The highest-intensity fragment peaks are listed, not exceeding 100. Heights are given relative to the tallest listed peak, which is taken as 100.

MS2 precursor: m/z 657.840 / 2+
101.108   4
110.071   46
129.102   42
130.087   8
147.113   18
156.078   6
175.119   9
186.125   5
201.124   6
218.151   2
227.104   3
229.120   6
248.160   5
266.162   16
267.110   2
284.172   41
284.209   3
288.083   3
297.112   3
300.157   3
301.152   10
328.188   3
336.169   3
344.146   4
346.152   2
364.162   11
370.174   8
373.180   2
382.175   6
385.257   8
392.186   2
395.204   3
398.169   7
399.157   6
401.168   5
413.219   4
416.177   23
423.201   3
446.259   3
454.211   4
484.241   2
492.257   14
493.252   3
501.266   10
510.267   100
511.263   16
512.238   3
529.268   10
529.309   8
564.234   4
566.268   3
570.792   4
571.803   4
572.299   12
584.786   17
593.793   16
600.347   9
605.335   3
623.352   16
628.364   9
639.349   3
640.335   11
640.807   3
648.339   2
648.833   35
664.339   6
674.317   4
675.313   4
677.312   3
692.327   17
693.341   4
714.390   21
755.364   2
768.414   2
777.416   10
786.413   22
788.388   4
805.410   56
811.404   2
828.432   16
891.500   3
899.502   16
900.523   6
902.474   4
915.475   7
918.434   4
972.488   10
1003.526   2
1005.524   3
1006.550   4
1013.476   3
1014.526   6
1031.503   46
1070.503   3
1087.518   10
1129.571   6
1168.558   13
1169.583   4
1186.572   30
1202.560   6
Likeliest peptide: KGDDIYIPEHK 0.99
PTMs: none | Elemental formula: C59H91N15O19 | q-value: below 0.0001 | Protein's organism: Cellulophaga lytica | Neutral mass: 1313.665 Da | Stretches of unproven order: none
Annotation:
101.108	a1
110.071	imm H
129.102	y1-18
130.087	y1-17
147.113	y1
186.125	b2
227.104	int PE
266.162	y2-18
267.110	int EH
284.172	y2
288.083	int GDD
301.152	b3
346.152	int PEH-18
364.162	int PEH
395.204	y3-18
398.169	b4-18
399.157	b4-17
413.219	y3
416.177	b4
492.257	y4-18
501.266	a5
510.267	y4
512.238	b5-17
529.268	b5
584.786	b10(2+)
593.793	y10(2+)
605.335	y5-18
623.352	y5
648.833	p-18(2+)
674.317	b6-18
692.327	b6
768.414	y6-18
777.416	a7
786.413	y6
788.388	b7-17
805.410	b7
899.502	y7
902.474	b8
1014.526	y8
1031.503	b9
1168.558	b10
1186.572	y10
Probable second peptide in the scan: LDDGSNGGAGSPLR, charge 2, m/z 658.32; its peaks: y1 175.119, b2 229.120, b3 344.146, y3 385.257, b4 401.168, y5 529.309, y6 600.347, y8 714.390, y9 828.432, y11 972.488, y12 1087.518

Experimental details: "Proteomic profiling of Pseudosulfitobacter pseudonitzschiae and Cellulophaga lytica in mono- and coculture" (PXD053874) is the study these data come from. Species listed for the study: Cellulophaga lytica and Pseudosulfitobacter pseudonitzschiae. Conditions of this sample: material: cells from agar colonies; medium: RMAR agar (1.2% agar). Digest: trypsin. Spectra from Orbitrap Exploris 480, fragmentation method HCD.